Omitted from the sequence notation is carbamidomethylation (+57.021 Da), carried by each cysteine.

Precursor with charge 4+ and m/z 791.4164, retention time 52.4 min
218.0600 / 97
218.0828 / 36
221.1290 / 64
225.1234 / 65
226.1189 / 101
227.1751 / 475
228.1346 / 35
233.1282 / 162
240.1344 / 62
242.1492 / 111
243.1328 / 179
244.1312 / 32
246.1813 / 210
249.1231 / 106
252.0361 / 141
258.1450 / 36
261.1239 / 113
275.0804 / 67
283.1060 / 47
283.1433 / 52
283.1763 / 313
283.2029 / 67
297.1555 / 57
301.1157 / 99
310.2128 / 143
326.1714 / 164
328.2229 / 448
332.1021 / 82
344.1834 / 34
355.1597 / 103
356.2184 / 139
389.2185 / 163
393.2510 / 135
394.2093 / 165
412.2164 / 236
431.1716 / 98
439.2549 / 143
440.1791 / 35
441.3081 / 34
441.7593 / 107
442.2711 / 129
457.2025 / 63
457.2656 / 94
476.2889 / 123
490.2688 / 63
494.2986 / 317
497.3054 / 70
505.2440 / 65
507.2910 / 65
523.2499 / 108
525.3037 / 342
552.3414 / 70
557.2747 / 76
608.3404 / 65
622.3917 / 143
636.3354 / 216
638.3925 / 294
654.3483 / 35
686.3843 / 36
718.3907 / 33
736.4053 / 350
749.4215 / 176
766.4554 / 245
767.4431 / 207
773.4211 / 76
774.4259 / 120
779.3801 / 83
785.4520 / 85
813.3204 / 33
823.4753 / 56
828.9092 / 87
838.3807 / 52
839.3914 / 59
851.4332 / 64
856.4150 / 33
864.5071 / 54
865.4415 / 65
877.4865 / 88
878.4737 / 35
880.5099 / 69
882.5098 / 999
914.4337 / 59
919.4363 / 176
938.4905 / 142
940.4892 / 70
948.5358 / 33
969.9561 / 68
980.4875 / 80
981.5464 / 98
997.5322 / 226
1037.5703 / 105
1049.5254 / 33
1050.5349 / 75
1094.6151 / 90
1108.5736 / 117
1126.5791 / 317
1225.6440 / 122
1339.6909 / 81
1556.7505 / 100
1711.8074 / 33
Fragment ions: y2 at 246.1813, y3 at 393.2510, y4 at 494.2986, y5 at 622.3917, y6 at 785.4520, y7 at 882.5098, y7++ at 441.7593, y8 at 997.5322, y9 at 1126.5791, y10 at 1225.6440, y11 at 1339.6909, y13 at 1556.7505, y16++ at 914.4337, b3 at 328.2229, b4 at 441.3081, y4-H2O at 476.2889, y6-H2O at 767.4431, y7-H2O at 864.5071, y8-H2O++ at 490.2688, y9-H2O at 1108.5736, y17-NH3++ at 969.9561, b3-H2O at 310.2128, b5-H2O at 552.3414, PGK internal at 283.1763, QGD internal at 301.1157, GCN internal at 332.1021, ILE internal at 356.2184, PYK internal at 389.2185, EPGK internal at 412.2164, VGCN internal at 431.1716, PGKEI internal at 525.3037, PGKEIL internal at 638.3925, PYKTFV internal at 736.4053
Interpretation: TIILEPGKEILQGDVGCNVEDPYKTFVK, probability 0.99
Modifications: only the fixed ones; Molecular formula: C142H228N34O45S; Mass error: +1.5 ppm; Share of listed intensity explained: 51%; Bonds covered: 14 of 27; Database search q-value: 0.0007; Protein: Cofilin-1-B (cfl1-b, P45593); Position in protein: 46-73; Measured neutral mass: 3161.636 Da

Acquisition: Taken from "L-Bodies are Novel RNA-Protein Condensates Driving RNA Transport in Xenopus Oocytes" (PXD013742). The sample under study is from Xenopus laevis. Sample conditions: material: oocyte lysate, cross-linked, size-exclusion void-volume fractions; time: stage II oocyte. The protease here was trypsin. The measurements were made on Q Exactive.